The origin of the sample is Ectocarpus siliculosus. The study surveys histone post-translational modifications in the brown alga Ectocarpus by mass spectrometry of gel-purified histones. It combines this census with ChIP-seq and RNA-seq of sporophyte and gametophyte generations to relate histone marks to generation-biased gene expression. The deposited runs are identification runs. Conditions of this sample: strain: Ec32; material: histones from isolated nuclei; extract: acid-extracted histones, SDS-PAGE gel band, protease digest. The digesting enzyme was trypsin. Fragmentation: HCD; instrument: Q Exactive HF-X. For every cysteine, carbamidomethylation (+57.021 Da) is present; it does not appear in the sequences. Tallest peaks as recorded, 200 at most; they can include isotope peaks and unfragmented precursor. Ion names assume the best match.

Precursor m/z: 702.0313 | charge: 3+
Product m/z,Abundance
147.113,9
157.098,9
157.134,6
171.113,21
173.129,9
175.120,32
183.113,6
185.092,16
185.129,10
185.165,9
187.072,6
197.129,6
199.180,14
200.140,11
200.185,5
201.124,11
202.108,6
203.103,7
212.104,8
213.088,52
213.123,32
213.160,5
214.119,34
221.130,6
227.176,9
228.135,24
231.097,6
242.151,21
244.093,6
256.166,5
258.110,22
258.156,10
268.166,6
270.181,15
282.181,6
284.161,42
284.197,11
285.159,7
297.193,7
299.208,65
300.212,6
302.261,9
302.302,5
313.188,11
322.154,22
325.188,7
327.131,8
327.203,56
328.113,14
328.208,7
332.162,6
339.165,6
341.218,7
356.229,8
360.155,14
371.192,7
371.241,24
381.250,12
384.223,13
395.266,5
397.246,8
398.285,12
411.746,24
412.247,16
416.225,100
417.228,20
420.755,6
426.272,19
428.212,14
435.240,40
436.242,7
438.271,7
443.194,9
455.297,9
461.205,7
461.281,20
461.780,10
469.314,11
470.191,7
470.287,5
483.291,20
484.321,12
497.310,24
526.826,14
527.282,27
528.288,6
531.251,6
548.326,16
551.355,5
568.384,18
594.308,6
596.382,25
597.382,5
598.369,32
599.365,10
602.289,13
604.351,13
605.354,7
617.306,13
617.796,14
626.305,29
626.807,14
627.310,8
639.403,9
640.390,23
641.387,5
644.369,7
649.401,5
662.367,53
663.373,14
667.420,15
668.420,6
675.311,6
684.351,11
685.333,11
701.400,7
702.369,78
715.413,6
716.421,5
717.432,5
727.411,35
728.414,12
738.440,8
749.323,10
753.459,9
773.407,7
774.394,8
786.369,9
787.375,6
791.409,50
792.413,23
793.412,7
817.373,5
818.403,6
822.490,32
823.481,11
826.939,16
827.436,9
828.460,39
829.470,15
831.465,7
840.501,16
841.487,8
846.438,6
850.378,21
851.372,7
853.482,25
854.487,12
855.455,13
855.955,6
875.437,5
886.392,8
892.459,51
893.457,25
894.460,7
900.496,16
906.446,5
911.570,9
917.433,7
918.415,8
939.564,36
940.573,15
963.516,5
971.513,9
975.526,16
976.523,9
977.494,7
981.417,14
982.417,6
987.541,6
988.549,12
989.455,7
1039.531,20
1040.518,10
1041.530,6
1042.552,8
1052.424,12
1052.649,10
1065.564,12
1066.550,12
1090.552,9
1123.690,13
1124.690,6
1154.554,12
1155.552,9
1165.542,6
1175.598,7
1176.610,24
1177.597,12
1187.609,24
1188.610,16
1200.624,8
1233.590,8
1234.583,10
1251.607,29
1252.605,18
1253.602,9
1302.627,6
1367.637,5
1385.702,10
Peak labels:
m/z 175.12: y1 +R
m/z 322.15: y2 +M[Oxidation]
m/z 435.24: y3 +L
m/z 548.33: y4 +L
m/z 662.37: y5 +N
m/z 791.41: y6 +E
m/z 892.46: y7 +T
m/z 1039.53: y8 +F
m/z 1154.55: y9 +D
m/z 1251.61: y10 +P
m/z 626.31: y10 2+
m/z 157.10: b2 +VG
m/z 214.12: b3 +G
m/z 327.20: b4 +I
m/z 426.27: b5 +V
m/z 483.29: b6 +G
m/z 596.38: b7 +L
m/z 667.42: b8 +A
m/z 853.48: b10 +AD
m/z 1065.56: b12 +PD
m/z 258.16: y2-CH4SO
m/z 371.24: y3-CH4SO
m/z 417.23: y3-H2O
m/z 598.37: y5-CH4SO
m/z 727.41: y6-CH4SO
m/z 773.41: y6-H2O
m/z 828.46: y7-CH4SO
m/z 875.44: y7-NH3
m/z 975.53: y8-CH4SO
m/z 1090.55: y9-CH4SO
m/z 1187.61: y10-CH4SO
m/z 1233.59: y10-H2O
m/z 1234.58: y10-NH3
m/z 594.31: y10-CH4SO 2+
m/z 617.31: y10-H2O 2+
m/z 617.80: y10-NH3 2+
m/z 675.31: y11-NH3 2+
m/z 649.40: b8-H2O
m/z 299.21: a4
m/z 455.30: a6
m/z 568.38: a7
m/z 228.14: internal GGI
m/z 242.15: internal GLA
m/z 256.17: internal LAA
m/z 258.11: internal AAD
m/z 270.18: internal GIV
m/z 313.19: internal GLAA
m/z 328.11: internal DPD
m/z 341.22: internal NLL
m/z 360.16: internal PDF
m/z 371.19: internal LAAD
m/z 461.21: internal PDFT
m/z 300.21: a4 isotope
m/z 328.21: b4 isotope
m/z 436.24: y3 isotope
m/z 597.38: b7 isotope
m/z 626.81: y10 2+ isotope
m/z 627.31: y10 2+ 2nd isotope
m/z 663.37: y5 isotope
m/z 668.42: b8 isotope
m/z 728.41: y6-CH4SO isotope
m/z 792.41: y6 isotope
m/z 793.41: y6 2nd isotope
m/z 829.47: y7-CH4SO isotope
m/z 854.49: b10 isotope
m/z 893.46: y7 isotope
m/z 894.46: y7 2nd isotope
m/z 976.52: y8-CH4SO isotope
m/z 1155.55: y9 isotope
m/z 1188.61: y10-CH4SO isotope
m/z 1252.61: y10 isotope
m/z 1253.60: y10 2nd isotope
First choice: VGGIVGLAADPDFTENLLM[Oxidation]R - 99%
Chemical formula: C92H150N24O30S
Calculated mass: 2103.0670 Da
Precursor error: +2.4 ppm
Bond coverage: 17 of 19
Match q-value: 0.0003
Source protein: Alpha/beta hydrolase fold (Esi_0030_0156, D8LKL7)
Position in protein: 215-234
Protein's organism: Ectocarpus siliculosus
Observed mass: 2103.072 Da